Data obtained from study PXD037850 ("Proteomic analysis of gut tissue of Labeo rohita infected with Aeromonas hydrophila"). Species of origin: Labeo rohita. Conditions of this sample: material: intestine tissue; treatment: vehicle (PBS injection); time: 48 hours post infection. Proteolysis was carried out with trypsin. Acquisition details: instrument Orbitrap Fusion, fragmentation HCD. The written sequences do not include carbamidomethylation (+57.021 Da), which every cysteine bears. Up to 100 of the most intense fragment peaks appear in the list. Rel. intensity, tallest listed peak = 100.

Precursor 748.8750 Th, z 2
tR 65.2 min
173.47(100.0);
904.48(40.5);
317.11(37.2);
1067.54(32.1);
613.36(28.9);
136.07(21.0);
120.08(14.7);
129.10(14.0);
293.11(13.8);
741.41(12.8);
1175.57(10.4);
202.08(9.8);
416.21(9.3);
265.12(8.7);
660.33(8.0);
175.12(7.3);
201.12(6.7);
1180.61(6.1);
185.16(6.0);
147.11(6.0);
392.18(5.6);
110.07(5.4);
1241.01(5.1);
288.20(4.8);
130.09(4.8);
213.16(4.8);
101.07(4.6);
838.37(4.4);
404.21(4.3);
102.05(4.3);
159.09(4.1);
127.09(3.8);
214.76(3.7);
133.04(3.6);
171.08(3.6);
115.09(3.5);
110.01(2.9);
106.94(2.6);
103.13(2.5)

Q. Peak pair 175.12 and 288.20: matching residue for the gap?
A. A residue mass of 113.08, that of leucine or isoleucine (L/I), matches the observed gap of 113.08.

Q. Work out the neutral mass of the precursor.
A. Applying (m/z − 1.00728) × 2 yields 1495.735 Da.

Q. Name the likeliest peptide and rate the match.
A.
1) SNDLYYQPEVLR, near certain, 99%

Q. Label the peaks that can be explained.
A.
904.48 y7+
317.11 b3+
1067.54 y8+
613.36 y5+
136.07 imm Y
741.41 y6+
202.08 b2+
175.12 y1+
1180.61 y9+
185.16 int(VL-CO)
392.18 int(DLY)
288.20 y2+
213.16 int(VL)
101.07 imm Q
102.05 imm E

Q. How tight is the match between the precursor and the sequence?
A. The error is +3.2 ppm, given a calculated m/z of 748.8726.